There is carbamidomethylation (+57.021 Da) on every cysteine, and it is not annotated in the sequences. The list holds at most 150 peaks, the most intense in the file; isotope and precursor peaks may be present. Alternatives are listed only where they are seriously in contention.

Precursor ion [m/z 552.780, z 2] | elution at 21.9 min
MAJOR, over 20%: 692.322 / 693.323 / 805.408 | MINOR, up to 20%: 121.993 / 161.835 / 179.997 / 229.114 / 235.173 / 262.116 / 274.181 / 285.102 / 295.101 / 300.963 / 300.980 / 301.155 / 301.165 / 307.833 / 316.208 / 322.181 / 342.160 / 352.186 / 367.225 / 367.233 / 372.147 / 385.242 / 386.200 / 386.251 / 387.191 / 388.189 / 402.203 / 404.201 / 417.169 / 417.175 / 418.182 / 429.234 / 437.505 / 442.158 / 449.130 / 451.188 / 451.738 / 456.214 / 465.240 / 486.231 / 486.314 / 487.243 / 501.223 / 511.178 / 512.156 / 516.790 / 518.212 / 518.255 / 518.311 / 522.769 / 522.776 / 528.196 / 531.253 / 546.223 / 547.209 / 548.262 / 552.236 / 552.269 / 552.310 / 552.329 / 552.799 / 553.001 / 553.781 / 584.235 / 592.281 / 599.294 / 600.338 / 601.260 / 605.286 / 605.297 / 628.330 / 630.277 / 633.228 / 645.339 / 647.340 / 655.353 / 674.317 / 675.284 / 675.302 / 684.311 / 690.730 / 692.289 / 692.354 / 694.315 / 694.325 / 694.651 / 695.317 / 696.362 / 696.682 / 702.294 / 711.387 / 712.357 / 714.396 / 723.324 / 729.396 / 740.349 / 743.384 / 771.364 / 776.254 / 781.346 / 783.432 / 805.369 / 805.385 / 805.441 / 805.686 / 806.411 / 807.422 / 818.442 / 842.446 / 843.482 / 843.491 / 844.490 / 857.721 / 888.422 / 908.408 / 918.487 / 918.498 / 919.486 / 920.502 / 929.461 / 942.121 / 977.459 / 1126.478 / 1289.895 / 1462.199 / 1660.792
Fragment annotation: 386.200 is y3-H2O, 387.191 is y3-NH3, 417.175 is int. SSNQ, 429.234 is int. DLIS, 501.223 is y4-NH3, 518.255 is y4, 605.286 is y5, 674.317 is y6-H2O, 675.302 is y6-NH3, 684.311 is b7-NH3, 692.322 is y6, 693.323 is y6 13C, 694.325 is y6 13C2, 805.408 is y7, 806.411 is y7 13C, 807.422 is y7 13C2, 918.487 is y8, 919.486 is y8 13C
What it could be:
1. ADLISSNQEK	0.99
Elemental formula: C45H77N13O19; Bond coverage: 5 of 9; Taxon: Candidatus Lokiarchaeum

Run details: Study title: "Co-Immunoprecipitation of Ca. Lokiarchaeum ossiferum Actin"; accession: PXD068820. This sample is of Candidatus Lokiarchaeum ossiferum origin. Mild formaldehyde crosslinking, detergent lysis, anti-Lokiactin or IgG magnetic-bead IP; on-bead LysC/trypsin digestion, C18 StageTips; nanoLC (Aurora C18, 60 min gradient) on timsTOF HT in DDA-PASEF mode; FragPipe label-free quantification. Recorded for this sample: material: formaldehyde-crosslinked cell lysate; treatment: anti-Lokiactin antibody pull-down; extract: immunoprecipitation, on-bead digest. The protease used was trypsin. For these measurements the instrument was timsTOF HT.